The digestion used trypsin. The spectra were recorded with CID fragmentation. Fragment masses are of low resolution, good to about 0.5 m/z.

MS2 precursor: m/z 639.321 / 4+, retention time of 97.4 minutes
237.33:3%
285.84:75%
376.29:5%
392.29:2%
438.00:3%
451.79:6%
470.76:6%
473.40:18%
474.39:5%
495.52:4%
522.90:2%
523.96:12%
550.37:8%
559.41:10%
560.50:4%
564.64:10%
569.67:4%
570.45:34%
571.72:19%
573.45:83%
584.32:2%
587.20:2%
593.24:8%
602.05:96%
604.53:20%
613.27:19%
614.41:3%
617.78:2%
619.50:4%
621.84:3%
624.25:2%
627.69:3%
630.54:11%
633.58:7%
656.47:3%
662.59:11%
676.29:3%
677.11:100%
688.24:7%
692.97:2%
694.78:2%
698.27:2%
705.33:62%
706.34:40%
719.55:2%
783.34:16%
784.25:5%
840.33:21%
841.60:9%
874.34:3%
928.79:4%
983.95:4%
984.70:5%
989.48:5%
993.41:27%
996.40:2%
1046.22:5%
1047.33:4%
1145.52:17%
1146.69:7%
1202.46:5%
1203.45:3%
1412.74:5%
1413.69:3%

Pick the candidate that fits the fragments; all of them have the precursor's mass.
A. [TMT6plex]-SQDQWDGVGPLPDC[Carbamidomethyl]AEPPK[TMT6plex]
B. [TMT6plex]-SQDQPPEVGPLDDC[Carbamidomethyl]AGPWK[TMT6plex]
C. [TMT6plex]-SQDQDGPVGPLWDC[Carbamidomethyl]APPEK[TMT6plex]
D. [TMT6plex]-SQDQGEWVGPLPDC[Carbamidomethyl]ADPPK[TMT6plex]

Select A ([TMT6plex]-SQDQWDGVGPLPDC[Carbamidomethyl]AEPPK[TMT6plex]).

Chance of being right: 99%
Assigned peaks: 237.33 y2^2, 285.84 y3^2, 376.29 y1, 473.40 y2, 474.39 y2 isotope, 570.45 y3, 571.72 y8^2, 573.45 b8^2, 602.05 b9^2, 677.11 y10^2, 688.24 b4, 705.33 y11^2, 783.34 y13^2, 874.34 b5, 983.95 b16-H2O^2, 989.48 b6, 993.41 b16^2, 1145.52 b8, 1146.69 b8 isotope, 1202.46 b9, 1203.45 b9 isotope, 1412.74 b11, 1413.69 b11 isotope